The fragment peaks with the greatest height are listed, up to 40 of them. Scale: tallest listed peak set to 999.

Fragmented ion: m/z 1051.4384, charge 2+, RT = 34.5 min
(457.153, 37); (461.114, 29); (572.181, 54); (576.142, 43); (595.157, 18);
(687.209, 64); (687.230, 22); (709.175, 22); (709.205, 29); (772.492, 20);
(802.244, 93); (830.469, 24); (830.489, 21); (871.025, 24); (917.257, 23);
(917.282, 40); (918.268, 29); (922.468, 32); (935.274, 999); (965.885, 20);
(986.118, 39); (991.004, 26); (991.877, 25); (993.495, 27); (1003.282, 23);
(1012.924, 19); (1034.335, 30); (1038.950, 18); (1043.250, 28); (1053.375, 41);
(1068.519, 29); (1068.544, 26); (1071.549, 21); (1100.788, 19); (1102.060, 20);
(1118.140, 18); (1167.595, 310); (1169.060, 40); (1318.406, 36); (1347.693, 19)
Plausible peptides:
1. ALLEEHDIFVPEDDDDDD [0.60]
Neutral mass: 2100.862 Da
Assignments: 709.175 y6 | 935.274 y8 | 1034.335 y9 | 1068.519 b9 | 1167.595 b10 | 461.114 y4-H2O | 576.142 y5-H2O | 917.257 y8-H2O | 457.153 internal PEDD | 572.181 internal PEDDD | 687.209 internal PEDDDD

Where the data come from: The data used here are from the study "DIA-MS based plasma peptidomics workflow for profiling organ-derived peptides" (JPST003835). The sample analysed here came from Mus musculus. No protease was used to prepare these peptides. Acquisition instrument: timsTOF HT.